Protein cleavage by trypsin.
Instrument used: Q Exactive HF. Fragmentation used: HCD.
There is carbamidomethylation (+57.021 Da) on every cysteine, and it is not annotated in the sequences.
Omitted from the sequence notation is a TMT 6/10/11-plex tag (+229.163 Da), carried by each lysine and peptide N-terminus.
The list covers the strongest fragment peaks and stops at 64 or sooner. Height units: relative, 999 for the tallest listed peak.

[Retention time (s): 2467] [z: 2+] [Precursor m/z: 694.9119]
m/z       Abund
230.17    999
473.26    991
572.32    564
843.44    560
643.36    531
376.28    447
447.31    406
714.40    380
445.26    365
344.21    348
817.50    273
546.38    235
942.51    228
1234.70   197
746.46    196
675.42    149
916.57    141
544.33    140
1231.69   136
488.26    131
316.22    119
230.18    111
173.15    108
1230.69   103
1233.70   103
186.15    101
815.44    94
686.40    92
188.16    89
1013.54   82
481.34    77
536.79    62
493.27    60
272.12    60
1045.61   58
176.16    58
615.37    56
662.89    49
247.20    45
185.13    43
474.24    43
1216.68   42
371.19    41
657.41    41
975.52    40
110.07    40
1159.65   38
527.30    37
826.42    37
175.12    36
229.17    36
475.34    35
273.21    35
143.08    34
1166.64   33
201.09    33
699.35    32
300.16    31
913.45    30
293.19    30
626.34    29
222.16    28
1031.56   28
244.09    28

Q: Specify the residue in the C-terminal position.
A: Lysine, i.e. K.

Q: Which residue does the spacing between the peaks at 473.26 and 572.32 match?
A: For a gap of 99.06, the match is valine (V), with residue mass 99.07.

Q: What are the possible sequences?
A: NEVAAEVAK
Assignment confidence: confident

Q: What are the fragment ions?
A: y1 376.28 | y2 447.31 | y3 546.38 | y4 675.42 | y5 746.46 | y6 817.50 | y7 916.57 | y8 1045.61 | b1 344.21 | b2 473.26 | b3 572.32 | b4 643.36 | b5 714.40 | b6 843.44 | b7 942.51 | b8 1013.54 | y4-H2O 657.41 | b4-NH3 626.34 | b6-NH3 826.42 | a1 316.22 | a2 445.26 | a3 544.33 | a4 615.37 | a6 815.44 | p-NH3^2+ 686.40 | internal-AA 143.08 | internal-AE 201.09 | internal-AAE 272.12 | internal-EVA 300.16 | internal-EVAA 371.19 | whole tag 230.17

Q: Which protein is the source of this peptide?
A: Methionine--tRNA ligase, cytoplasmic (MARS1, P56192), residues 867 to 875.

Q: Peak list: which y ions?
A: y1, y2, y3, y4, y5, y6, y7 and y8.

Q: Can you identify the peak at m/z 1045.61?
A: The ion at m/z 1045.61 is y8, corresponding to the last 8 residues (EVAAEVAK), charge 1+.